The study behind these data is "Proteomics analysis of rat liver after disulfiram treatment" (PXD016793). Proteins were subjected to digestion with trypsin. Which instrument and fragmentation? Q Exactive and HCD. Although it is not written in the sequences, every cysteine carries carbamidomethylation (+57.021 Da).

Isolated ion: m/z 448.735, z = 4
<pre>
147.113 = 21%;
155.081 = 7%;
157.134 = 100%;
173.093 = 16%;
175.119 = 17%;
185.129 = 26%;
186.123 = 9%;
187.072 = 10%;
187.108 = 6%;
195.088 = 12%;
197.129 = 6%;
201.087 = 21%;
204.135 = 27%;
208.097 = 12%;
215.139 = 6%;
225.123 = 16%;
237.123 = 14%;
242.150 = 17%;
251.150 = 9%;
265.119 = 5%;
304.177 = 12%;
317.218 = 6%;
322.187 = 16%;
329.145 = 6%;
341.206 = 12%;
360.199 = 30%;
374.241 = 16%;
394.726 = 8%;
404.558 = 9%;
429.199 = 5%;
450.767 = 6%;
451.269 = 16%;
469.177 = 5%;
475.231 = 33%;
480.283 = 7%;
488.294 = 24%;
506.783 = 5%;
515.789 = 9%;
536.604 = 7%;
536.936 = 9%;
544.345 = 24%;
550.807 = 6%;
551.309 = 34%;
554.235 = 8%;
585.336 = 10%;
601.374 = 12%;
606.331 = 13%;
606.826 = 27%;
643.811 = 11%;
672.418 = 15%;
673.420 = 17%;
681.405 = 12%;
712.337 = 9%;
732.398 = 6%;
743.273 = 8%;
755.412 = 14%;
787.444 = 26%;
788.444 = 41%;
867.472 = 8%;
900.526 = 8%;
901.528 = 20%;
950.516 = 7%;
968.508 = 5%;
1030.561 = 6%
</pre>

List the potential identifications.
ALALHGTCTGEHGIGLGK
Assignment confidence: 99%

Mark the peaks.
- 147.113: y1
- 157.134: a2
- 185.129: b2
- 186.123: y2-H2O
- 187.108: y2-NH3
- 204.135: y2
- 317.218: y3
- 322.187: ALH internal
- 341.206: y7++
- 374.241: y4
- 475.231: y14+++
- 488.294: b5-H2O
- 536.604: y16+++
- 536.936: y16+++ isotope
- 544.345: y6
- 643.811: y13++
- 681.405: y7
- 712.337: y14++
- 867.472: y9
- 968.508: y10

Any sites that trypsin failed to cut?
None.

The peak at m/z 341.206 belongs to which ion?
Identity of m/z 341.206: y7++ - the last 7 residues (HGIGLGK), charge 2+.

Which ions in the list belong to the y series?
y1, y2, y3, y4, y6, y7, y9, y10, y13, y14 and y16.